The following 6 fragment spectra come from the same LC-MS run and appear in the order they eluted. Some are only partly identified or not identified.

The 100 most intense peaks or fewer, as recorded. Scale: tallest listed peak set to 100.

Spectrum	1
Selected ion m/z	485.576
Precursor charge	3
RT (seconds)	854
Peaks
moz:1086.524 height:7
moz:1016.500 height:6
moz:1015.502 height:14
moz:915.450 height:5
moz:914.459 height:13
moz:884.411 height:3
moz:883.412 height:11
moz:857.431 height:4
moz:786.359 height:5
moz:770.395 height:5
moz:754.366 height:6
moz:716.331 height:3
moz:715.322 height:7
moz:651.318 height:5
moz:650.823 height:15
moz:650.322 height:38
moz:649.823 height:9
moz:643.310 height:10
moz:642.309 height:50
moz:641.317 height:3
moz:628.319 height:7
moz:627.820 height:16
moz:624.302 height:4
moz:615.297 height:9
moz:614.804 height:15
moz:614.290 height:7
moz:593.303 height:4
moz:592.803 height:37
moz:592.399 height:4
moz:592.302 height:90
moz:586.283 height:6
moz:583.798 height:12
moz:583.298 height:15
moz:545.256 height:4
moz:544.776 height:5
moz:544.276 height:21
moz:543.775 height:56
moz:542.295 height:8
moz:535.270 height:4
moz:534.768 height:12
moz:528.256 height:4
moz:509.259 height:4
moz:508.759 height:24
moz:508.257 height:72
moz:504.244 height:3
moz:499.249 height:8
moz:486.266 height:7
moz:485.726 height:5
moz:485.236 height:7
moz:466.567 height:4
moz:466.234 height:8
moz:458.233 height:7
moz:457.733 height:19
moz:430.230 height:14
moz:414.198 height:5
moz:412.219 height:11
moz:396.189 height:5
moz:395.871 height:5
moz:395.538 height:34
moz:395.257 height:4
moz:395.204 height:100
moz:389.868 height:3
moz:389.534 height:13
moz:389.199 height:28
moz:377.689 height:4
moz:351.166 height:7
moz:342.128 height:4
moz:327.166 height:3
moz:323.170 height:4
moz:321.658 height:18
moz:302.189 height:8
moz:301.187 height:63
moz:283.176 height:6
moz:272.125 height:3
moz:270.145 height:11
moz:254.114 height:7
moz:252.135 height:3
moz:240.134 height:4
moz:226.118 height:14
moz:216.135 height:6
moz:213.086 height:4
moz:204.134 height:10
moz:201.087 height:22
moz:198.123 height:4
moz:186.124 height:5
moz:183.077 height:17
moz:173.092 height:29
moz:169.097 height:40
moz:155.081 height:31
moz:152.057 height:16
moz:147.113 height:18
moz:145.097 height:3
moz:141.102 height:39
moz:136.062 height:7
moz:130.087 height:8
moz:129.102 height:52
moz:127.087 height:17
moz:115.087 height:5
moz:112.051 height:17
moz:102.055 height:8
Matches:
* EAAPATGSKPDEPGK, 0.99
PTMs: none
Taxon: Homo sapiens
Peak annotations: a1 102.055; internal PG-CO 127.087; y1-H2O 129.102; y1-NH3 130.087; internal AP-CO 141.102; y1 147.113; internal PG 155.081; internal AP 169.097; a2 173.092; b2-H2O 183.077; y2-H2O 186.124; internal SK-H2O 198.123; b2 201.087; y2 204.134; internal PD 213.086; internal SK 216.135; internal AAP 240.134; internal PAT-H2O 252.135; b3-H2O 254.114; internal PAT 270.145; b3 272.125; y3-H2O 283.176; y3 301.187; y3 M+1 302.189; y6++ 321.658; internal PATG 327.166; internal PDE 342.128; b4-H2O 351.166; y12+++ 395.204; y12+++ M+1 395.538; y12+++ M+2 395.871; y4-H2O 412.219; internal PATGS 414.198; y4 430.230; y9++ 457.733; y9++ M+1 458.233; y10-H2O++ 499.249; b11-H2O++ 504.244; y10++ 508.257; y10++ M+1 508.759; y10++ M+2 509.259; y11-H2O++ 534.768; y11-H2O++ M+1 535.270; internal PATGSK 542.295; y11++ 543.775; y11++ M+1 544.276; y11++ M+2 544.776; y5 545.256; y12-H2O++ 583.298; y12-H2O++ M+1 583.798; y12++ 592.302; y12++ M+1 592.803; y12++ M+2 593.303; y6-H2O 624.302; y13++ 627.820; y13++ M+1 628.319; y6 642.309; y6 M+1 643.310; y8 857.431; y9 914.459; y10 1015.502; y10 M+1 1016.500

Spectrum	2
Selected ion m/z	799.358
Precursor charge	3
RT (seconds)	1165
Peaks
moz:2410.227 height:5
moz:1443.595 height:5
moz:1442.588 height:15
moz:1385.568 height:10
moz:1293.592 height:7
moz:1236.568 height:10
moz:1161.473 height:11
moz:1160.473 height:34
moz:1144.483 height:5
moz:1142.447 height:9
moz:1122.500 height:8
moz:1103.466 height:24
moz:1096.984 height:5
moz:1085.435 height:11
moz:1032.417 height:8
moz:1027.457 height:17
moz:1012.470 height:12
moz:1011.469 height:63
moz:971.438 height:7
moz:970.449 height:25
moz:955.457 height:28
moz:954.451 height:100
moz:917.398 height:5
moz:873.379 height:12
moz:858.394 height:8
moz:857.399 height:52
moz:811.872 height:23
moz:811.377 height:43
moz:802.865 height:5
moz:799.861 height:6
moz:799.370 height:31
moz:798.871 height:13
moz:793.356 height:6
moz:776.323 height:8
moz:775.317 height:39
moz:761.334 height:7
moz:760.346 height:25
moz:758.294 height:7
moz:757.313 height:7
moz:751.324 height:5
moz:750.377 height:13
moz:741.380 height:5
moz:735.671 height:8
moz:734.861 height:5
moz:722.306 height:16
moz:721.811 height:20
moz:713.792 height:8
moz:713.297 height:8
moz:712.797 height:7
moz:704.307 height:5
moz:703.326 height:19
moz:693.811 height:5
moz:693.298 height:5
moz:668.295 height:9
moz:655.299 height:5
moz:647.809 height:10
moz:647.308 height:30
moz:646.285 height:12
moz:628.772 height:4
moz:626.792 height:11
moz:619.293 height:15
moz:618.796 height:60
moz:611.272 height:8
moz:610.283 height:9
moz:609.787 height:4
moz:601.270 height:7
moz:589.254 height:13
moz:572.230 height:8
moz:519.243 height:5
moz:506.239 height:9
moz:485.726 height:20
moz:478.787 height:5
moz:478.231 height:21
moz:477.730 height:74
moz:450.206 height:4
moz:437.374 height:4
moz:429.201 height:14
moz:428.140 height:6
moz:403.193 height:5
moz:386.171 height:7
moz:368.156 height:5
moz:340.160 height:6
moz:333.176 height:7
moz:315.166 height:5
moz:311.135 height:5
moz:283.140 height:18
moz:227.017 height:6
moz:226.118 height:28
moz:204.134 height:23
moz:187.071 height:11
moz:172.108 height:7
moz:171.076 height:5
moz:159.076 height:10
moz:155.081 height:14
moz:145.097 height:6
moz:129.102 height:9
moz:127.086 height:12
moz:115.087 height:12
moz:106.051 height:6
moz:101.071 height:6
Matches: unassigned

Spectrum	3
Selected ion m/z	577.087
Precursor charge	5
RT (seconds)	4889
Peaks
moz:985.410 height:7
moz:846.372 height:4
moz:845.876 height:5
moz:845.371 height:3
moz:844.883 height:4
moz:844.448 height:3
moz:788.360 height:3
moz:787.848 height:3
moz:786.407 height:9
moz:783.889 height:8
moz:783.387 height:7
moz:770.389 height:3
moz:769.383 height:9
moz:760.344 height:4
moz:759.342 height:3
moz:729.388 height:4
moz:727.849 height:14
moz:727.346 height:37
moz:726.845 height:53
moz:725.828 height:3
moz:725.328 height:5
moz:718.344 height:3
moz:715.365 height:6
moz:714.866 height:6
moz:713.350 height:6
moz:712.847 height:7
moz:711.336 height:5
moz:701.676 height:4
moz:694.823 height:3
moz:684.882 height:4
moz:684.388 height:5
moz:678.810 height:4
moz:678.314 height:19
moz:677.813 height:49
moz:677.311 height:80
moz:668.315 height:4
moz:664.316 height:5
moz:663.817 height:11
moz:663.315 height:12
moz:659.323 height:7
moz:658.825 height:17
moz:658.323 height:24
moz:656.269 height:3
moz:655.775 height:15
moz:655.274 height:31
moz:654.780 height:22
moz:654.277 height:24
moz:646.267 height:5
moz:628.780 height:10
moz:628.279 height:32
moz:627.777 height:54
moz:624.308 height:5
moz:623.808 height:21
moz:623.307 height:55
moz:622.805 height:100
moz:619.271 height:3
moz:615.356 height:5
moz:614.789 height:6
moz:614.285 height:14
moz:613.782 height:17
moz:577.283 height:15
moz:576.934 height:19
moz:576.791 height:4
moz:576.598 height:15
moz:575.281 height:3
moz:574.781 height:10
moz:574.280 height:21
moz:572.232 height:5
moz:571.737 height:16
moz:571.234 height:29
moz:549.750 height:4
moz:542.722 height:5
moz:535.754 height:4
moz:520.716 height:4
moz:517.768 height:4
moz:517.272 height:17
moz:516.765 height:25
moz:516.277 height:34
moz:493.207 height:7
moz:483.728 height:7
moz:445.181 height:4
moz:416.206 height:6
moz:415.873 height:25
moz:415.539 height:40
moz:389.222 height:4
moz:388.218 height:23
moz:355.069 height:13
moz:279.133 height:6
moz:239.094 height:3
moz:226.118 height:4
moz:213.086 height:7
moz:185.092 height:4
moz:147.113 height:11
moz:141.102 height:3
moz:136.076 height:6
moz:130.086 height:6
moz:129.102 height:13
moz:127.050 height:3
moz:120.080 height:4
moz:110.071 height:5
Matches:
* SGYHQSASEHGLVVIAPDTSPRGC(cam)NIK via the M+1 peak, 0.99
PTMs: carbamidomethylation on C24
Taxon: Homo sapiens
Peak annotations: H immonium 110.071; b2-H2O 127.050; y1-H2O 129.102; y1-NH3 130.086; Y immonium 136.076; y1 147.113; internal SP 185.092; internal PD 213.086; y11+++ 415.539; y11+++ M+1 415.873; y11+++ M+2 416.206; b4 445.181; y9++ 516.765; y9++ M+1 517.272; b10++ 542.722; b11++ 571.234; b11++ M+1 571.737; y10++ 574.280; y10++ M+1 574.781; y10++ M+2 575.281; y11++ 622.805; y11++ M+1 623.307; y11++ M+2 623.808; y11++ M+3 624.308; b12++ 627.777; b12++ M+1 628.279; b12++ M+2 628.780; y12++ 658.323; y12++ M+1 658.825; y12++ M+2 659.323; b13++ 677.311; b13++ M+1 677.813; b13++ M+2 678.314; b13++ M+3 678.810; y13++ 714.866; y13++ M+1 715.365; b14++ 726.845; b14++ M+1 727.346; b14++ M+2 727.849; b15++ 783.387; b15++ M+1 783.889; y7 844.448

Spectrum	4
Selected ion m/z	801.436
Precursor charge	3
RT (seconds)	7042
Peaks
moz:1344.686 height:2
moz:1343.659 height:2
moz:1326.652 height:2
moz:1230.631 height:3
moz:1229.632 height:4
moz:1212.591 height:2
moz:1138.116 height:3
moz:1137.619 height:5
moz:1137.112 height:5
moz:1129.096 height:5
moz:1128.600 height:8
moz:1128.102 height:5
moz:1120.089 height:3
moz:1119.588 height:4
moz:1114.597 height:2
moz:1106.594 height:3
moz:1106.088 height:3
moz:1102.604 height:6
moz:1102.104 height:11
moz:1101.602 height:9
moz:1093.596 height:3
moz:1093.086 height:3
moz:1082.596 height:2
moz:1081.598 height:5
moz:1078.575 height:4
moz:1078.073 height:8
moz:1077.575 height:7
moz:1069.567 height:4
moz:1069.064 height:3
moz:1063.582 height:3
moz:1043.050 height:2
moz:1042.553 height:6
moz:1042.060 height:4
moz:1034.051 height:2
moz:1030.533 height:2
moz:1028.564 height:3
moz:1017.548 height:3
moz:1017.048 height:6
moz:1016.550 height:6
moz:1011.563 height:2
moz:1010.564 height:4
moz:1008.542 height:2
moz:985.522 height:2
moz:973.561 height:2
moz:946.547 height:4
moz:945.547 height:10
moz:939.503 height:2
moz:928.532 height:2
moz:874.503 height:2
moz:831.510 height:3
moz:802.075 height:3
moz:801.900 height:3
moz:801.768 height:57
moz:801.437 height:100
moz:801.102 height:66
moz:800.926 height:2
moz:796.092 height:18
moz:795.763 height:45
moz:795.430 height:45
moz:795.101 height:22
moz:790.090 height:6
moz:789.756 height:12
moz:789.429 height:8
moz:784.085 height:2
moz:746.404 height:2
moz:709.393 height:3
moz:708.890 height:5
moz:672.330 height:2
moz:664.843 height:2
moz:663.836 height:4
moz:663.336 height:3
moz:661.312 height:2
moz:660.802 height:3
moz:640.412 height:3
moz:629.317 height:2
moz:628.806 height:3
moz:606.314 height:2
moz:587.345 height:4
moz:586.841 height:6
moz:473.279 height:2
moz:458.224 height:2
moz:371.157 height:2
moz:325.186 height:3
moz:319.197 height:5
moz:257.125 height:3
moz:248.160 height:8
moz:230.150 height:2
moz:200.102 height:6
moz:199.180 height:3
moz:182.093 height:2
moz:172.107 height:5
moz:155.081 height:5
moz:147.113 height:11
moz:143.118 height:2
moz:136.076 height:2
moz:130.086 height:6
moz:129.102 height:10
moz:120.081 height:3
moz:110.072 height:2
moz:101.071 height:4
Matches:
* QAGITVRMVTGDNINTARAIATK via the M+1 peak, 0.99
PTMs: none
Taxon: Homo sapiens
Peak annotations: a1 101.071; y1-H2O 129.102; y1-NH3 130.086; y1 147.113; a2 172.107; b2-H2O 182.093; b2 200.102; y2-H2O 230.150; y2 248.160; b3 257.125; y3 319.197; y9++ 473.279; y11++ 586.841; y11++ M+1 587.345; b12-H2O++ 606.314; b13-H2O++ 663.336; b13-NH3++ 663.836; b13++ 672.330; p-H2O+++ 795.101; p-NH3+++ 795.430; p-NH3+++ M+1 795.763; p-NH3+++ M+2 796.092; p+++ 801.102; p+++ M+1 801.437; p+++ M+2 801.768; y8 831.510; y9-NH3 928.532; b9-NH3 939.503; y9 945.547; y9 M+1 946.547; b19++ 985.522; y19++ 1016.550; y19++ M+1 1017.048; y19++ M+2 1017.548; b20++ 1042.060; b20++ M+1 1042.553; b20++ M+2 1043.050; b21-NH3++ 1069.064; b21-NH3++ M+1 1069.567; b21++ 1077.575; b21++ M+1 1078.073; b21++ M+2 1078.575; y21-NH3++ 1093.086; y21-NH3++ M+1 1093.596; y21++ 1101.602; y21++ M+1 1102.104; y21++ M+2 1102.604; b11 1114.597; b22-NH3++ 1119.588; b22-NH3++ M+1 1120.089; b22++ 1128.102; y22-NH3++ 1128.600; y22-NH3++ M+1 1129.096; y22++ 1137.112; y22++ M+1 1137.619; y22++ M+2 1138.116; b12-NH3 1212.591; b12 1229.632; b12 M+1 1230.631; b13-NH3 1326.652; b13 1343.659

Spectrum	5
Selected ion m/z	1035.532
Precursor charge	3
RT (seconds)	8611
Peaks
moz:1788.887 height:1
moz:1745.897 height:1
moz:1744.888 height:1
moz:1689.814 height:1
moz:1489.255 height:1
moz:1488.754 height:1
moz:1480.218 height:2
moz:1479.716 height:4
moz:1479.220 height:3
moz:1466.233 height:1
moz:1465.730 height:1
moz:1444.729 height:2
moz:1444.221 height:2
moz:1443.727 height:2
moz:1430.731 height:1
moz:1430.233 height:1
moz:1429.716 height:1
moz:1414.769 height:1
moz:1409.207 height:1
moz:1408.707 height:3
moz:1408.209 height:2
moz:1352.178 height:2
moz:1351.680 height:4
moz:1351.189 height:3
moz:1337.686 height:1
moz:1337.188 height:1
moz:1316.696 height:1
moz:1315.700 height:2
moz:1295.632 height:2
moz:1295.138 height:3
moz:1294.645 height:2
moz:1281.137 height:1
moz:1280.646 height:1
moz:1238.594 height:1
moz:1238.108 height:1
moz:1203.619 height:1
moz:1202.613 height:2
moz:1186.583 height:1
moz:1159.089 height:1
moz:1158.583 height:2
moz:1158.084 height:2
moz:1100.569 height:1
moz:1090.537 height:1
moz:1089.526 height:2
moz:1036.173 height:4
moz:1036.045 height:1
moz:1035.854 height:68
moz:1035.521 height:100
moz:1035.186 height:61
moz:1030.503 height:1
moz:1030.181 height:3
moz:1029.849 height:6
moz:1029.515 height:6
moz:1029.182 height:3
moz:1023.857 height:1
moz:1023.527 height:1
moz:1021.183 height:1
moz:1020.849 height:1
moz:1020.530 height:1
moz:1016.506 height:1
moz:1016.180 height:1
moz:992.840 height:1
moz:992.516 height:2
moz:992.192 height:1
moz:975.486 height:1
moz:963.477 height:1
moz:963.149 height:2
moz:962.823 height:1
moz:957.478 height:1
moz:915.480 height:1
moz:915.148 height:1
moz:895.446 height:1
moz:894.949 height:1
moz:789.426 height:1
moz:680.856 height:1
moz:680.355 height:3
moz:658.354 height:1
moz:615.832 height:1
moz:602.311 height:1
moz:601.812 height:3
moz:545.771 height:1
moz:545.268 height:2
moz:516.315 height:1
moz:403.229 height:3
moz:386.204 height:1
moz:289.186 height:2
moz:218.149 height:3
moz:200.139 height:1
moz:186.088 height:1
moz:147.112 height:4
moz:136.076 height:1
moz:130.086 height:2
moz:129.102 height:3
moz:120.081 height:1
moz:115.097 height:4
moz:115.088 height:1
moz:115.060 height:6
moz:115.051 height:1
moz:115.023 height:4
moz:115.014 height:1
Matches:
* EAVRYINENLIVNTDELGRDC(cam)LINAAK via the M+1 peak, 0.99
PTMs: carbamidomethylation on C21
Taxon: Homo sapiens
Peak annotations: y1-H2O 129.102; y1-NH3 130.086; Y immonium 136.076; y1 147.112; internal NA 186.088; y2-H2O 200.139; y2 218.149; y3 289.186; y4-NH3 386.204; y4 403.229; y5 516.315; b9++ 545.268; b9++ M+1 545.771; b10++ 601.812; b10++ M+1 602.311; y11++ 615.832; b11++ 658.354; y12++ 680.355; y12++ M+1 680.856; y7 789.426; y16++ 894.949; y16++ M+1 895.446; b8-H2O 957.478; b8 975.486; p-H2O+++ 1029.182; p-NH3+++ 1029.515; p-NH3+++ M+1 1029.849; p-NH3+++ M+2 1030.181; b9 1089.526; b9 M+1 1090.537; b19++ 1100.569; b20++ 1158.084; b20++ M+1 1158.583; b20++ M+2 1159.089; y21++ 1186.583; b10 1202.613; b10 M+1 1203.619; b21++ 1238.108; b22++ 1294.645; b22++ M+1 1295.138; b22++ M+2 1295.632; b11 1315.700; b11 M+1 1316.696; b23++ 1351.189; b23++ M+1 1351.680; b23++ M+2 1352.178; b24++ 1408.209; b24++ M+1 1408.707; b24++ M+2 1409.207; b12 1414.769; b25++ 1443.727; b25++ M+1 1444.221; b25++ M+2 1444.729; b26++ 1479.220; b26++ M+1 1479.716; b26++ M+2 1480.218; y15 1689.814; b15 1744.888; b15 M+1 1745.897; y16 1788.887

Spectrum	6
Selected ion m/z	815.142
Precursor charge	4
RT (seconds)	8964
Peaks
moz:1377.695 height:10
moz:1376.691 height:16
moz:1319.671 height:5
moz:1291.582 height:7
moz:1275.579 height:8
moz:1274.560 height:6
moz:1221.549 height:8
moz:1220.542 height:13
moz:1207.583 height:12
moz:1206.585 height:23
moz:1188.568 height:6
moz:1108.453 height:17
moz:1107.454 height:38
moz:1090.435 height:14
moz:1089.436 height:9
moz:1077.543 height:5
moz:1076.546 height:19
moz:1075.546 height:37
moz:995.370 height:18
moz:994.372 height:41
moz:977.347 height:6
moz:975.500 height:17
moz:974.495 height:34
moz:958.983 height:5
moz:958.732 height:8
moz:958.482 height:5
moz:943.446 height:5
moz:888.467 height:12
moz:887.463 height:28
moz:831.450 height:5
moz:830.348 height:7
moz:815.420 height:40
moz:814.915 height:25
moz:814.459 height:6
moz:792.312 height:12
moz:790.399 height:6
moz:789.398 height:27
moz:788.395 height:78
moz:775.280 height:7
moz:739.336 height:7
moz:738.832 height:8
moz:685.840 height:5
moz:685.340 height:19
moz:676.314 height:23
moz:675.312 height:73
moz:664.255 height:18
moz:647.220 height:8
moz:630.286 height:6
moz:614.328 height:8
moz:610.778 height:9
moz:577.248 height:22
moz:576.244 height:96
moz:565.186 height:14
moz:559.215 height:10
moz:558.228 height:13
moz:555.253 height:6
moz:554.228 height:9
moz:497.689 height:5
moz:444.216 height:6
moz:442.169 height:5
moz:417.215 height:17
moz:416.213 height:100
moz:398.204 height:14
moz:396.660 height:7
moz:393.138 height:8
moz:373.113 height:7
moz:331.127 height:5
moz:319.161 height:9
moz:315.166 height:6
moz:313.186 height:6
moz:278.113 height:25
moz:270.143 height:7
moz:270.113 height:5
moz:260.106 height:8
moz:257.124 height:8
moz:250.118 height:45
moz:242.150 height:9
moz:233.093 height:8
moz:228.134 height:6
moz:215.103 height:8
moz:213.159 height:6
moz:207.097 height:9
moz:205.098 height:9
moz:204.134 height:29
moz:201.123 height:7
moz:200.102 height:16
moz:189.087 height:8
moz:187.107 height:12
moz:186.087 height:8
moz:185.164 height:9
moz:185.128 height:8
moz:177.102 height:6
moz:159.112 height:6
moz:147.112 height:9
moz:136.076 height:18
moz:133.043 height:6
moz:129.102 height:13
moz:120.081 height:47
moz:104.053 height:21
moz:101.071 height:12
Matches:
* NYDGDVQSDILAQGFGSLGLMTSVLVC(cam)PDGK via the M+1 peak, 0.99
PTMs: carbamidomethylation on C27
Taxon: Homo sapiens
Peak annotations: Q immonium 101.071; M immonium 104.053; F immonium 120.081; y1-H2O 129.102; C(cam) immonium 133.043; Y immonium 136.076; y1 147.112; internal GF-CO 177.102; internal LA 185.128; internal VL-CO 185.164; internal QG 186.087; y2-NH3 187.107; internal TS 189.087; internal AQ 200.102; internal SL 201.123; y2 204.134; internal GF 205.098; internal VL 213.159; internal DV 215.103; internal VQ 228.134; internal MT 233.093; a2 250.118; internal AQG 257.124; internal VC(cam) 260.106; b2 278.113; internal LAQ 313.186; internal VQS 315.166; y3 319.161; internal QSD 331.127; b3 393.138; y4-H2O 398.204; y4 416.213; y4 M+1 417.215; y5-H2O 558.228; y5-NH3 559.215; b5 565.186; y5 576.244; y5 M+1 577.248; b6 664.255; y6 675.312; y6 M+1 676.314; y7 788.395; y7 M+1 789.398; y7 M+2 790.399; b7 792.312; y8 887.463; y8 M+1 888.467; y9 974.495; y9 M+1 975.500; b9-NH3 977.347; b9 994.372; b9 M+1 995.370; y10 1075.546; y10 M+1 1076.546; y10 M+2 1077.543; b10-NH3 1090.435; b10 1107.454; b10 M+1 1108.453; y11-H2O 1188.568; y11 1206.585; y11 M+1 1207.583; b11 1220.542; b11 M+1 1221.549; b12-NH3 1274.560; b12 1291.582; y12 1319.671; y13 1376.691; y13 M+1 1377.695

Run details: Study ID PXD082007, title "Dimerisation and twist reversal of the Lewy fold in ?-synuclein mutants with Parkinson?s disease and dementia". The specimen is from Homo sapiens. Sarkosyl-insoluble pellets dissolved in hexafluoroisopropanol, dried, reduced/alkylated in urea, digested with Lys-C then trypsin, desalted on C18/Poros R3 stage tips; label-free LC-MS/MS on Q Exactive Plus Orbitrap. Sample conditions: material: brain; extract: sarkosyl-insoluble fraction; method: label-free LC-MS/MS, Q Exactive Plus. The peptides come from proteins digested with trypsin. Peptide fragmentation: HCD.